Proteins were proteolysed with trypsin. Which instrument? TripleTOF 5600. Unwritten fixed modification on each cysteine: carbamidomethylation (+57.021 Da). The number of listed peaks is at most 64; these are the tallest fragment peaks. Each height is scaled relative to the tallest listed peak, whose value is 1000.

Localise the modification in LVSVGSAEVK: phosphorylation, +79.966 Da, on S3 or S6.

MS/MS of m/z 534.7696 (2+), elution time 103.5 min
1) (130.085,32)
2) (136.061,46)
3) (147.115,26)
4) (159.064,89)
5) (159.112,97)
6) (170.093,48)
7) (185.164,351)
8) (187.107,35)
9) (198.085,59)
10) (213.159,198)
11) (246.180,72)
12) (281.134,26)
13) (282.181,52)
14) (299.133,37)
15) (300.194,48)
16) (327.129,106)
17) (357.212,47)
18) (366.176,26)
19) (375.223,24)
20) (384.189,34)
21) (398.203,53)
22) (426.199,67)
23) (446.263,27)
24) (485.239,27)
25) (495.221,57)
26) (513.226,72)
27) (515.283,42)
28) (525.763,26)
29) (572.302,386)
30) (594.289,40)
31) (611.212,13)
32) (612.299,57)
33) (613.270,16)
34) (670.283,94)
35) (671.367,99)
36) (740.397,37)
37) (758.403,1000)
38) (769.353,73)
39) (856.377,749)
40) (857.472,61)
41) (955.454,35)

Checked against b3 at 300.194, y6 at 670.283 and y7 at 769.353: S6 fits, no fit for S3. The peptide is LVSVGS(ph)AEVK, with the modification on S6.

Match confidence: near certain, 99%
Fragment ions: 130.09 = y1-17, 147.12 = y1, 159.11 = internal VS-28, 185.16 = a2, 187.11 = internal VS, 213.16 = b2, 246.18 = y2, 282.18 = b3-18, 300.19 = b3, 327.13 = y6-17^2, 357.21 = y3-18, 375.22 = y3, 446.26 = y4, 515.28 = y5-98, 525.76 = precursor-18^2, 572.30 = y6-98, 613.27 = y5, 670.28 = y6, 671.37 = y7-98, 758.40 = y8-98, 769.35 = y7, 856.38 = y8, 857.47 = y9-98, 955.45 = y9